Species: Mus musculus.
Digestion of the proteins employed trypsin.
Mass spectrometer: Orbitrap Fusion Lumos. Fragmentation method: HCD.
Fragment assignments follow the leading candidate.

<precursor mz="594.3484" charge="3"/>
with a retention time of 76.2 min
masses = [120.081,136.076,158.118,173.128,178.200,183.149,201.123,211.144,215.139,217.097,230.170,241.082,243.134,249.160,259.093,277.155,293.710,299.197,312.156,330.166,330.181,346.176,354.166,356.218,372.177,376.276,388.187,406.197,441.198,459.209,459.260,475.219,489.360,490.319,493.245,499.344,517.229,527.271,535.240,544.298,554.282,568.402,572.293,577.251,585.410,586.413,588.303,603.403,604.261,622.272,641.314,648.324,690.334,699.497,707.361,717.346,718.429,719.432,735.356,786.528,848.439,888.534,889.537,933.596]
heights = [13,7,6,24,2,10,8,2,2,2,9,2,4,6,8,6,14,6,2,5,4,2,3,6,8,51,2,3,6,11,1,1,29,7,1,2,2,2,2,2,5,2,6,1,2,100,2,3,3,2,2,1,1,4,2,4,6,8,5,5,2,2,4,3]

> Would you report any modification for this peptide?
Yes, specifically a TMT 6/10/11-plex tag on K13.

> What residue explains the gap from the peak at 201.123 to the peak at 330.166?
Between the peaks lies a gap of 129.043, matching glutamate (E), for which the residue mass is 129.043.

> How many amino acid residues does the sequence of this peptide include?
It contains 13 residues.

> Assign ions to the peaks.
{"120.081": "Imm-F", "136.076": "Imm-Y", "173.128": "a2", "183.149": "internal LP-CO", "201.123": "b2", "211.144": "internal LP", "215.139": "internal LE-CO", "230.170": "cleaved tag", "241.082": "internal EE-H2O", "243.134": "internal LE", "249.160": "internal IY-CO", "259.093": "internal EE", "277.155": "internal IY", "293.710": "y3 2+", "312.156": "b3-H2O", "330.166": "b3", "354.166": "internal LEE-H2O", "372.177": "internal LEE", "376.276": "y1", "388.187": "internal EIY-H2O", "406.197": "internal EIY", "441.198": "b4-H2O", "459.209": "b4", "489.360": "y2", "535.240": "internal EEIY", "544.298": "a5", "554.282": "b5-H2O", "568.402": "y3-H2O", "572.293": "b5", "586.413": "y3", "699.497": "y4", "707.361": "a6", "717.346": "b6-H2O", "735.356": "b6", "786.528": "y5", "848.439": "b7", "933.596": "y6"}

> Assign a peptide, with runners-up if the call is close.
SLEEIYLFSLPIK(tmt) (0.99)

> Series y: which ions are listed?
y1, y2, y3, y4, y5 and y6.

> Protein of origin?
Small ribosomal subunit protein uS5 (Rps2, P25444), residues 77 to 89.

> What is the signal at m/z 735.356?
The peak at m/z 735.356 is assigned to b6, which represents the first 6 residues (SLEEIY), charge 1+.

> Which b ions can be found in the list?
b2, b3, b4, b5, b6 and b7.